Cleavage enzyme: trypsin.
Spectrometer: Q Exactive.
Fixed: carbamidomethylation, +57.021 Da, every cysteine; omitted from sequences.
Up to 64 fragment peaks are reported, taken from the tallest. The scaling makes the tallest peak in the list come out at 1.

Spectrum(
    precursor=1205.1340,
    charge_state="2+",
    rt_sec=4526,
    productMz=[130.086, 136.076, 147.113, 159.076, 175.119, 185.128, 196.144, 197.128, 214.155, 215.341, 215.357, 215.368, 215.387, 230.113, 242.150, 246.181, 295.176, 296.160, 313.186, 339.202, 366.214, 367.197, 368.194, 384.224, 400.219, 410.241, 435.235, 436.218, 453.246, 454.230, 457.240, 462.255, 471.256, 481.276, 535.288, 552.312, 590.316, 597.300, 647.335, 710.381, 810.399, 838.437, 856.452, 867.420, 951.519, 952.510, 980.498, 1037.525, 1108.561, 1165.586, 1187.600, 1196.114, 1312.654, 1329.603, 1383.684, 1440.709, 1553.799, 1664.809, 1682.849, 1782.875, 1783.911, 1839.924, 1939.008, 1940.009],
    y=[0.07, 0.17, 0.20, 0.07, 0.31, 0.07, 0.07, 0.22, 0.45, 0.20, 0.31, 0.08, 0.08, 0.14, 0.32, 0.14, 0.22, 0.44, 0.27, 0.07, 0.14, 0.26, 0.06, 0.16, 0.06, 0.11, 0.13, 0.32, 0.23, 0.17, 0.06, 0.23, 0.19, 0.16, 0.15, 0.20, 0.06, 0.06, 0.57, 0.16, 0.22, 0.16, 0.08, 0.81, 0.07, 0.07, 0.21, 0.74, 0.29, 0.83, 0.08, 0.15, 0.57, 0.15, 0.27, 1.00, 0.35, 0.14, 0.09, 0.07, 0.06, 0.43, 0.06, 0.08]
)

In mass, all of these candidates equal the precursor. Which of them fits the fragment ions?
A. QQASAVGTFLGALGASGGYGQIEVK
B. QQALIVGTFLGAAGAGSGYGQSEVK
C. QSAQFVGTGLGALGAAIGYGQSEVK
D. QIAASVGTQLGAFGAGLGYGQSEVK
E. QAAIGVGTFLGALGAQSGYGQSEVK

QIAASVGTQLGAFGAGLGYGQSEVK, choice D.

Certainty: fairly high, 90%
Peak assignments:
130.086	y1-NH3
136.076	immonium Y
147.113	y1
159.076	internal AS
185.128	internal IA
214.155	a2
230.113	internal TQ
242.150	b2
246.181	y2
295.176	b3-H2O
296.160	b3-NH3
313.186	b3
366.214	b4-H2O
367.197	b4-NH3
384.224	b4
400.219	internal GTQL
453.246	b5-H2O
454.230	b5-NH3
462.255	y4
471.256	b5
552.312	b6-H2O
590.316	y5
647.335	y6
710.381	b8-H2O
810.399	y7
838.437	b9-H2O
856.452	b9
867.420	y8
951.519	b10-H2O
952.510	b10-NH3
980.498	y9
1037.525	y10
1108.561	y11
1165.586	y12
1196.114	precursor-H2O++
1312.654	y13
1383.684	y14
1440.709	y15
1553.799	y16
1839.924	y19